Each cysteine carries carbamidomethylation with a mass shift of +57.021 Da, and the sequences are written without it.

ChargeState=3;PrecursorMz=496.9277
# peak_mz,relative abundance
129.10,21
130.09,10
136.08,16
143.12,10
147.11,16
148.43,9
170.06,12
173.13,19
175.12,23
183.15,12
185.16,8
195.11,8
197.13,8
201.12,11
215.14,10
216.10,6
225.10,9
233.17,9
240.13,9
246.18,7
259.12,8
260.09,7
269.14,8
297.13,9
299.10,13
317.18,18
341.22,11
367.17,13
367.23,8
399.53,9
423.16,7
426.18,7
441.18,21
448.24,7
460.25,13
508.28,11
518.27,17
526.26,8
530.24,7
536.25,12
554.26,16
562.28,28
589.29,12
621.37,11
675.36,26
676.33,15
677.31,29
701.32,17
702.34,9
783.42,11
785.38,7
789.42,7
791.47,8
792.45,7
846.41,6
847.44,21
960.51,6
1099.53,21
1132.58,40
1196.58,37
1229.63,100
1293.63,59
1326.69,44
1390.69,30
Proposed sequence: SHDTIFLINDSVK
Estimated confidence: very strong, 99%
Other contenders: none in contention
Modified residues: none | Molecular formula: C66H105N17O22 | Error: -0.5 ppm | Intensity explained: 20% | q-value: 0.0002 | Source protein: Uncharacterized protein (g.21967, A0A1B6GLW6) | Position in protein: 244-256
Fragment assignments:
147.11 y1
246.18 y2
448.24 y4
562.28 y5
675.36 y6
225.10 b2
441.18 b4
554.26 b5
701.32 b6
129.10 y1-H2O
130.09 y1-NH3
423.16 b4-H2O
536.25 b5-H2O
526.26 a5

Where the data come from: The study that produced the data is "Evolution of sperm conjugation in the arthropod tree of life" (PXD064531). The digestion used trypsin. MS/MS acquired on Orbitrap Fusion Lumos.